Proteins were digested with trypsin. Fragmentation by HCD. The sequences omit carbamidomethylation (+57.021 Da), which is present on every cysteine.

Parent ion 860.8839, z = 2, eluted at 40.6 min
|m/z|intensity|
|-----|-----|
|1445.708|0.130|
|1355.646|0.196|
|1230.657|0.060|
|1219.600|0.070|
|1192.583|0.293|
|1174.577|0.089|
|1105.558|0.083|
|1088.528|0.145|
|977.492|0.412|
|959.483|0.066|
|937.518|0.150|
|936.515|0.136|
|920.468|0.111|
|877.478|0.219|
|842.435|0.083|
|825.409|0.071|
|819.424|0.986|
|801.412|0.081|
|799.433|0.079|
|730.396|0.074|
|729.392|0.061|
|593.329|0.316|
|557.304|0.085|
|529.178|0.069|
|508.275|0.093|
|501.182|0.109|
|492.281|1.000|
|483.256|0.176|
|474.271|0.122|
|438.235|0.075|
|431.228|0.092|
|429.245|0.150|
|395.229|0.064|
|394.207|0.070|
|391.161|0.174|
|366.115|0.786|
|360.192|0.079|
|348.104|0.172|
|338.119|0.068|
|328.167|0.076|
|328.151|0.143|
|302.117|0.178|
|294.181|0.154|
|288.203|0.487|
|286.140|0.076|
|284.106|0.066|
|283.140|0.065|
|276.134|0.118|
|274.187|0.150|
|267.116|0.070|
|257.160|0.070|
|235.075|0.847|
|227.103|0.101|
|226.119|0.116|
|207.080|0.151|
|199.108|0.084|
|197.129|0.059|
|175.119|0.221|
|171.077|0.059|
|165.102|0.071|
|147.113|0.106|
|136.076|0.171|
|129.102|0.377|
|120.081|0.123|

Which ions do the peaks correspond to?
147.113 -> y1 +K, 294.181 -> y2 +F, 395.229 -> y3 +T, 492.281 -> y4 +P, 593.329 -> y5 +T, 819.424 -> y7 +PE, 920.468 -> y8 +T, 977.492 -> y9 +G, 1105.558 -> y10 +Q, 1192.583 -> y11 +S, 1355.646 -> y12 +Y, 235.075 -> b2 +M(ox)S, 366.115 -> b3 +M, 529.178 -> b4 +Y, 129.102 -> y1-H2O, 474.271 -> y4-H2O, 801.412 -> y7-H2O, 959.483 -> y9-H2O, 1088.528 -> y10-NH3, 1174.577 -> y11-H2O, 171.077 -> b2-CH4SO, 302.117 -> b3-CH4SO, 348.104 -> b3-H2O, 207.080 -> a2, 338.119 -> a3, 501.182 -> a4, 199.108 -> TP internal, 227.103 -> PE internal, 328.151 -> TPE internal, 120.081 -> immonium F, 136.076 -> immonium Y

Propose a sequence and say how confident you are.
M(ox)SMYSQGTPETPTFK
Posterior probability: 0.95
Other contenders: none

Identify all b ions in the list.
b2, b3 and b4.

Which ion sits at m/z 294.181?
Peak at m/z 294.181, assigned y2: the last 2 residues (FK), charge 1+.